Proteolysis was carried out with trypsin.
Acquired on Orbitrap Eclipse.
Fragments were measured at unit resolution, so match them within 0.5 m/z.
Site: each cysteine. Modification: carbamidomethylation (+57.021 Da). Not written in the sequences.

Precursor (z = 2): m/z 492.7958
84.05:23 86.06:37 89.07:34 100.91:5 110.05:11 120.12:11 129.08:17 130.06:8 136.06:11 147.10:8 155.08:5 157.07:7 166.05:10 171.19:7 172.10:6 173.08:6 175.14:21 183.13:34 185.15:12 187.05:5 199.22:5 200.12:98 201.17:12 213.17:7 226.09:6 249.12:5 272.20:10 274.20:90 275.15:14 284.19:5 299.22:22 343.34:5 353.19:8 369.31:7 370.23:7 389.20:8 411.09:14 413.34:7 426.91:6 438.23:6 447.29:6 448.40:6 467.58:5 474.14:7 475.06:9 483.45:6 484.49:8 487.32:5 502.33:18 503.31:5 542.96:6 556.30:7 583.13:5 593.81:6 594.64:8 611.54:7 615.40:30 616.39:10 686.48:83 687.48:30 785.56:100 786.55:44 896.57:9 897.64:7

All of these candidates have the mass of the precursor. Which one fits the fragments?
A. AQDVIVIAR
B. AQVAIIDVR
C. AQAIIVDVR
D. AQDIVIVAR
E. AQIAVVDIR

Answer: B
b and y ions matched in the spectrum: 3 for A, 12 for B, 5 for C, 3 for D and 5 for E.

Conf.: confident, 99%
Interpreted peaks:
785.56  y7
200.12  b2
274.20  y2
686.48  y6
786.55  y7 isotope
86.06  imm L/I
183.13  b2-17
615.40  y5
687.48  y6 isotope
299.22  b3
175.14  y1
502.33  y4
616.39  y5 isotope
896.57  y8-17
353.19  b4-17
389.20  y3
370.23  b4
157.07  y1-18
483.45  b5
503.31  y4 isotope